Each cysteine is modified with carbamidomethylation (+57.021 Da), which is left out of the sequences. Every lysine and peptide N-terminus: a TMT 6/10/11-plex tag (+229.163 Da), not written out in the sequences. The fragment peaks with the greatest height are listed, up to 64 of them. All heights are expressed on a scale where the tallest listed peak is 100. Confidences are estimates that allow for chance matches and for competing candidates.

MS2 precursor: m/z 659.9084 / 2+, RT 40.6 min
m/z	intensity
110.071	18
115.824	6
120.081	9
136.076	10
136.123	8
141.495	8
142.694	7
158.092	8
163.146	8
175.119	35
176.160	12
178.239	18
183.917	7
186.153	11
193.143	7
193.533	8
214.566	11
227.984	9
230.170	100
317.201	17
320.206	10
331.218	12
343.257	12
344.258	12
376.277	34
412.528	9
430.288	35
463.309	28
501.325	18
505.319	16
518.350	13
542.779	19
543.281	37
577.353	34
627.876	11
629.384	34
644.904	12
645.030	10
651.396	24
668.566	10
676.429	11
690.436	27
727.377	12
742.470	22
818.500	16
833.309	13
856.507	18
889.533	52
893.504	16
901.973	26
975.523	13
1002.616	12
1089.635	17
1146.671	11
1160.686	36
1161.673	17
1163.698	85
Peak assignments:
y1 +K	376.277
y2 +S	463.309
y3 +N	577.353
y4 +L	690.436
y5 +Q	818.500
y6 +A	889.533
y7 +I	1002.616
b1 +S	317.201
b2 +I	430.288
b3 +A	501.325
b4 +Q	629.384
b5 +L	742.470
b6 +N	856.507
precursor-NH3^2	651.396
cleaved tag	230.170
Ranked matches:
  SIAQLNSK | 99%
Modifications: only the fixed ones
Theoretical neutral mass: 1317.8022 Da
Error: +0.0 ppm
Bonds covered: 7 of 7
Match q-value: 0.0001
Protein match: Neprilysin (MME, A0ABI7WS94)
Position in protein: 186-193
Neutral mass: 1317.802 Da
Residues the ladder does not order: none

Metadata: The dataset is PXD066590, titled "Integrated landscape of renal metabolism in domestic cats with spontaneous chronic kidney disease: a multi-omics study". The sample comes from Felis catus. Experimental condition: material: kidney medulla. Enzyme: trypsin. What were the spectra measured on? Orbitrap Fusion Lumos.